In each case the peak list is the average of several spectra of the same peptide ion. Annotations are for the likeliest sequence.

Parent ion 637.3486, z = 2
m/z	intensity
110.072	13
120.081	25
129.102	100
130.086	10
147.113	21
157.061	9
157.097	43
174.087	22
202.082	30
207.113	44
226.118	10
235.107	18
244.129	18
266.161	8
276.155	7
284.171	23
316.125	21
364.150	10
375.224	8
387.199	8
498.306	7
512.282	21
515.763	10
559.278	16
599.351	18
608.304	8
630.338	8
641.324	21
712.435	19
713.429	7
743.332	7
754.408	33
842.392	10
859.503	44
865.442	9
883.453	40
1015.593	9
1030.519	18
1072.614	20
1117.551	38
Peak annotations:
y1-H2O 129.10
y7 859.50
b2 202.08
imm F 120.08
y2 284.17
a2 174.09
b4 316.13
y1 147.11
y10 1072.61
y6 712.44
y5 599.35
imm H 110.07
y1-NH3 130.09
y9 1015.59
y2-H2O 266.16
y6 isotope 713.43
y4 498.31
Call: NSGGVFLTTIHK [99%]
Mods: none; Elemental formula: C57H92N16O17; Calculated monoisotopic mass: 1272.6826 Da; Intensity explained: 49%; Cleavages seen: 9 of 11; Stretches of unproven order: N1-S2, T9-I10

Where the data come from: The origin of the sample is Escherichia coli. Acquired with HCD fragmentation.